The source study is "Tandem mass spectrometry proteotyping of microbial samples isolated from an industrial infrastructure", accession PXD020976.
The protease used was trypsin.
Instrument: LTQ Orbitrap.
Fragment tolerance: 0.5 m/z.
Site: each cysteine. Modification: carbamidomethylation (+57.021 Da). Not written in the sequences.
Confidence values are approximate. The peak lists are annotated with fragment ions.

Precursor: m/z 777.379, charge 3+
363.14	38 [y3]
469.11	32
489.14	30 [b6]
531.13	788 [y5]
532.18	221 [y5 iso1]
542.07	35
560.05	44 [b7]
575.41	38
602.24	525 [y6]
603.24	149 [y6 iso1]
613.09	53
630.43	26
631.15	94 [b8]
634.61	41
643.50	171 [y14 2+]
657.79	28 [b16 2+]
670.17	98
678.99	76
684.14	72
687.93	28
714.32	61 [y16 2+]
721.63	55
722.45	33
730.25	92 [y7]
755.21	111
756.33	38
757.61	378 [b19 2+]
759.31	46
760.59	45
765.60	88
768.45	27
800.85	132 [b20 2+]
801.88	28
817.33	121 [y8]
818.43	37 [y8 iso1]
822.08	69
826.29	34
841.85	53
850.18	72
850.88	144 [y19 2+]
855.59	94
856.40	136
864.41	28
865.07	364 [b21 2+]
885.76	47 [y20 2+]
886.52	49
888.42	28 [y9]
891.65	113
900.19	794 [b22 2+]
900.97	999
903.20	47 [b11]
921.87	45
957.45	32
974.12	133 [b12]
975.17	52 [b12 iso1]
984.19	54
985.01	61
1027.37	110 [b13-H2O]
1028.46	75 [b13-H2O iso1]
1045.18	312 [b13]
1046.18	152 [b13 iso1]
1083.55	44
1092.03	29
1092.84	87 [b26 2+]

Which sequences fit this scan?
SASATAAAGSQAAPATGAASQAPASEK
Probability: 99%

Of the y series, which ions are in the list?
y3, y5, y6, y7, y8, y9, y14, y16, y19 and y20.

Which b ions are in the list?
b6, b7, b8, b11, b12, b13, b16, b19, b20, b21, b22 and b26.

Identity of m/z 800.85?
The signal at m/z 800.85 corresponds to b20 2+, namely the first 20 residues (SASATAAAGSQAAPATGAAS), charge 2+.